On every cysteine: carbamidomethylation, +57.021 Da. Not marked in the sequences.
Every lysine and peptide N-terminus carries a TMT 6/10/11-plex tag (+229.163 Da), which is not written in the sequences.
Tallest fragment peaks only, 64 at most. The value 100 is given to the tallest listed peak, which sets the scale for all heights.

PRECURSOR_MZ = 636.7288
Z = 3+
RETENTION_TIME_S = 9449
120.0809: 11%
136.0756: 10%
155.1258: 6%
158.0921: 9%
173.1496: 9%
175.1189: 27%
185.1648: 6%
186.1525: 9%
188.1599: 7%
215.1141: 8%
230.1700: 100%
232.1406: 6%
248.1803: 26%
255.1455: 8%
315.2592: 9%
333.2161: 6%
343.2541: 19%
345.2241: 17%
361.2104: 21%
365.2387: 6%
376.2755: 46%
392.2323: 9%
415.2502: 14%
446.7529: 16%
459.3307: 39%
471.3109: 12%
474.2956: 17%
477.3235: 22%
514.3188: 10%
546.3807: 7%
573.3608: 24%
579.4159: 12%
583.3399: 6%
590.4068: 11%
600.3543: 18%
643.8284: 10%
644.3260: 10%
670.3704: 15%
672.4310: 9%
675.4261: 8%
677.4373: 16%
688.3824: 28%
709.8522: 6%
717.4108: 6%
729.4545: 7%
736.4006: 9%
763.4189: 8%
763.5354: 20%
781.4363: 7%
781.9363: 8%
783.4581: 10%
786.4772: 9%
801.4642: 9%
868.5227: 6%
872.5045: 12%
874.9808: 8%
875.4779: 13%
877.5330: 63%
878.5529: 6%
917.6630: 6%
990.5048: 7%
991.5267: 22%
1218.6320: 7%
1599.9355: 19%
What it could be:
- LQEYLDAIKK (0.99)
Calculated mass: 1907.1700 Da; Error: -2.9 ppm; Share of listed intensity explained: 30%; Bonds covered: 6 of 9; Precursor neutral mass: 1907.165 Da; Termini: one end was not made by the enzyme; Order not fixed by the main ion series: L5-D6, A7-K9
Explained peaks:
230.1700,cleaved tag
376.2755,y1
459.3307,y4++
991.5267,b6
343.2541,b1
600.3543,b3
471.3109,b2
136.0756,immonium Y
315.2592,a1
763.4189,b4

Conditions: The sample material stems from Homo sapiens. Sample conditions: material: lung tissue; clinical group: never-smoker lung adenocarcinoma without EGFR or ALK alteration; extract: tryptic peptides, high-pH reversed-phase fraction, global proteome; fraction: 21. Proteolysis was carried out with trypsin. Measured on Q Exactive (HCD).